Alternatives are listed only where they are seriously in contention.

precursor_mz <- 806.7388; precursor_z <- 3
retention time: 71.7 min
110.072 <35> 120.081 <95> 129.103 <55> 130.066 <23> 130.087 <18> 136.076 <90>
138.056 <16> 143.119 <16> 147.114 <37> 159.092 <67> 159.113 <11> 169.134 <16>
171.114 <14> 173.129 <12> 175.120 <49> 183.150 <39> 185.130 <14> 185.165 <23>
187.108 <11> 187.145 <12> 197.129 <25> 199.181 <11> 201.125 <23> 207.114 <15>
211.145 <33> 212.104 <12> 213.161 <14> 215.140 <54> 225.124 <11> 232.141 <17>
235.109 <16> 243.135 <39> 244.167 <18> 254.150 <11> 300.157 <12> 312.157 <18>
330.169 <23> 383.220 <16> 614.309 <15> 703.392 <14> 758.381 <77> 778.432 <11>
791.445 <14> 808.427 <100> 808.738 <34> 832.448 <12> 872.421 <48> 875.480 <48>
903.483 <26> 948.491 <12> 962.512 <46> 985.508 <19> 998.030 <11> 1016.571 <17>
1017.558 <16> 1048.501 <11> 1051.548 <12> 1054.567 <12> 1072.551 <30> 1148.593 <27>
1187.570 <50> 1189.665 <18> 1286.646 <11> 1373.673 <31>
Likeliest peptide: AM[Oxidation]YNVGLAGLTYWSPNVNIYR
Estimated confidence: good, 90%
Monoisotopic mass: 2417.1838 Da; Precursor mass error: +4.4 ppm; Intensity explained: 21%; Bond coverage: 5 of 20; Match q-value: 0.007; Neutral mass: 2417.195 Da; Residues the ladder does not order: A1-Y12, N16-Y20
Peak identities: 136.08: Y immonium, 159.09: W immonium, 175.12: y1, 778.43: y6, 875.48: y7, 903.48: y16-H2O^2+, 962.51: y8, 1148.59: y9

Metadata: Digestion was done with trypsin. Note that fragmentation was by HCD.